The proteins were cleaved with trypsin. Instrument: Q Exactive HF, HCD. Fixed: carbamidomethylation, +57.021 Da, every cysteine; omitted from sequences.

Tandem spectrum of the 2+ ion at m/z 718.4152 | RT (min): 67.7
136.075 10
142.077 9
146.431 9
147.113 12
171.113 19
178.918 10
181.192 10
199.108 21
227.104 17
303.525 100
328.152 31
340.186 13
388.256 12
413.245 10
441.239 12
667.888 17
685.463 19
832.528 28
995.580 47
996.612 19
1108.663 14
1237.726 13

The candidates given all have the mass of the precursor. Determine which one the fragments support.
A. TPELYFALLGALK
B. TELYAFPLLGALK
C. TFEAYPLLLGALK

Option A: TPELYFALLGALK. Matched b and y ions by option: 11 for A, 3 for B and 3 for C.

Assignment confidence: 99%
Fragment annotation:
136.08  Imm-Y
147.11  y1
171.11  a2
199.11  b2
227.10  int PE
328.15  b3
340.19  int PEL
388.26  y4
441.24  b4
667.89  y12(2+)
685.46  y7
832.53  y8
995.58  y9
1108.66  y10
1237.73  y11